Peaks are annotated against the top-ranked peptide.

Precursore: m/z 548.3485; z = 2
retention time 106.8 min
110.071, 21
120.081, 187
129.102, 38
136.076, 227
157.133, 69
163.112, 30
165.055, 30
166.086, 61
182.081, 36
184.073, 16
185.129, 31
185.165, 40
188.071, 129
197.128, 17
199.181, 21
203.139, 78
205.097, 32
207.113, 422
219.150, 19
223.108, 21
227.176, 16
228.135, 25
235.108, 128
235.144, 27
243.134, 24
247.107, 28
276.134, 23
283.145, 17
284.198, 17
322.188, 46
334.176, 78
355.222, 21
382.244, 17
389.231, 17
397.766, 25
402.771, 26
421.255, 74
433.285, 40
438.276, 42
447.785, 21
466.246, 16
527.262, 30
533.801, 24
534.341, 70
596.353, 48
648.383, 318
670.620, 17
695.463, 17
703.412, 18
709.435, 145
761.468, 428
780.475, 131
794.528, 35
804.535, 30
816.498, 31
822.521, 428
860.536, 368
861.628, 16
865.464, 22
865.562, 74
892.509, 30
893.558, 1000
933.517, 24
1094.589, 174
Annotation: y2 +AL (203.139), b2 +LA (185.129), b6 (596.353), b7 +L (709.435), b7++ (355.222), b8 +L (822.521), b9 +A (893.558), b4-NH3 (421.255), a2 (157.133), a8 (794.528), a9 (865.562)
Candidate sequences: {"LAPRASLLAAL": "99%"}
PTMs: none
Molecular formula: C50H90N14O13
Calculated monoisotopic mass: 1094.6812 Da
Precursor mass error: +1.2 ppm
Backbone bonds with an ion: 5 of 10
Protein: Protein O-mannosyl-transferase TMTC4 (TMTC4, Q5T4D3)
Position in protein: 144-154
Residues whose order the peaks leave open: L1-A2, P3-S6, A10-L11
Further peaks fit a co-eluting peptide: AYVLNIVRF, charge 2, m/z 547.82; its peaks: y1 (166.086), b2 (235.108), y2 (322.188), b3 (334.176), y4 (534.341), y5 (648.383), y6 (761.468), y7 (860.536)

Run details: Material from Homo sapiens was analysed. The sample: material: primary tumor tissue (colon); clinical group: colorectal adenocarcinoma; extract: HLA class I peptides (W6/32 immunoprecipitation). The experiment did not involve protease digestion of the sample. MS used: Orbitrap Ascend.